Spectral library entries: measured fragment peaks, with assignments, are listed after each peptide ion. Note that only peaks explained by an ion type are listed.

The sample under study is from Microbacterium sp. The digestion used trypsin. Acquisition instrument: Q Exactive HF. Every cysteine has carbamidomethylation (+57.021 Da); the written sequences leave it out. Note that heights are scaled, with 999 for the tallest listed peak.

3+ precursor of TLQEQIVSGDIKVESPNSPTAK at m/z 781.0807
1) 187.14|999 [a(2)+]
2) 197.13|38 [b(2)-H2O+]
3) 213.16|14 [IV internal]
4) 214.16|22 [LQ-CO internal]
5) 215.14|208 [b(2)+]
6) 218.15|41 [y(2)+]
7) 230.11|48 [QE-CO internal]
8) 240.10|63 [QE-H2O internal]
9) 242.15|72 [LQ internal]
10) 258.11|216 [QE internal]
11) 260.09|52 [SGD internal]
12) 325.19|38 [b(3)-H2O+]
13) 343.20|73 [b(3)+]
14) 353.18|53 [LQE-H2O internal]
15) 359.16|21 [VSGD internal]
16) 368.16|54 [QEQ-H2O internal]
17) 371.19|60 [LQE internal]
18) 373.17|42 [SGDI internal]
19) 386.17|112 [QEQ internal]
20) 398.24|19 [y(4)-H2O+]
21) 416.25|128 [y(4)+]
22) 444.25|36 [a(4)+]
23) 454.23|69 [b(4)-H2O+]
24) 472.24|97 [b(4)+]
25) 499.25|50 [LQEQ internal]
26) 503.28|42 [y(5)+]
27) 579.31|14 [y(11)++]
28) 713.38|37 [b(6)+]
29) 714.38|154 [y(7)+]
30) 765.40|16 [y(15)++]
31) 801.41|197 [y(8)+]
32) 812.46|13 [b(7)+]
33) 814.93|13 [y(16)++]
34) 912.45|36 [y(9)-H2O+]
35) 930.45|208 [y(9)+]
36) 935.50|21 [y(18)++]
37) 1029.52|257 [y(10)+]
38) 1055.54|16 [y(20)-NH3++]
39) 1064.05|14 [y(20)++]
40) 1157.61|125 [y(11)+]
41) 1270.69|69 [y(12)+]
42) 1442.74|48 [y(14)+]
43) 1529.78|122 [y(15)+]
44) 1628.85|58 [y(16)+]
Probability correct: 0.99

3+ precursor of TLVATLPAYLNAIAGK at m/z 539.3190
1) 129.10|122 [y(1)-H2O+]
2) 130.09|25 [y(1)-NH3+]
3) 136.08|675 [imm(Y)]
4) 141.10|157 [PA-CO internal]
5) 143.12|69 [VA-CO internal]
6) 147.11|89 [y(1)+]
7) 158.09|32 [NA-CO internal]
8) 169.10|229 [PA internal]
9) 171.11|115 [VA internal]
10) 173.09|32 [AT internal]
11) 186.09|86 [NA internal]
12) 186.12|42 [y(2)-H2O+]
13) 187.14|999 [a(2)+]
14) 197.13|41 [b(2)-H2O+]
15) 204.13|157 [y(2)+]
16) 215.14|400 [b(2)+]
17) 228.13|79 [LN internal]
18) 254.15|213 [VAT-H2O internal]
19) 272.16|165 [VAT internal]
20) 275.17|233 [y(3)+]
21) 299.17|133 [LNA internal]
22) 314.21|80 [b(3)+]
23) 332.16|102 [PAY internal]
24) 367.23|116 [b(4)-H2O+]
25) 370.21|30 [NAIA internal]
26) 388.25|68 [y(4)+]
27) 459.29|95 [y(5)+]
28) 462.23|28 [AYLN internal]
29) 468.28|90 [b(5)-H2O+]
30) 486.29|45 [b(5)+]
31) 556.31|23 [y(6)-NH3+]
32) 573.34|231 [y(6)+]
33) 581.37|141 [b(6)-H2O+]
34) 599.38|29 [b(6)+]
35) 630.32|74 [PAYLNA internal]
36) 686.42|216 [y(7)+]
37) 849.48|140 [y(8)+]
38) 920.52|120 [y(9)+]
39) 1017.57|174 [y(10)+]
Probability correct: 0.99

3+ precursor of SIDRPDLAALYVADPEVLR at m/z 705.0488
1) 171.11|30 [VA internal]
2) 173.13|28 [a(2)+]
3) 175.12|136 [y(1)+]
4) 201.12|48 [b(2)+]
5) 213.09|38 [PD internal]
6) 235.14|114 [YV-CO internal]
7) 263.14|28 [YV internal]
8) 613.37|999 [y(5)+]
9) 684.33|44 [b(6)+]
10) 728.39|152 [y(6)+]
11) 799.43|370 [y(7)+]
12) 868.45|132 [b(8)+]
13) 898.50|159 [y(8)+]
14) 899.49|33 [y(16)++]
15) 911.49|40 [a(9)+]
16) 939.49|469 [b(9)+]
17) 1024.58|34 [a(10)+]
18) 1052.57|460 [b(10)+]
19) 1061.56|147 [y(9)+]
20) 1187.64|36 [a(11)+]
21) 1215.63|133 [b(11)+]
Probability correct: 0.99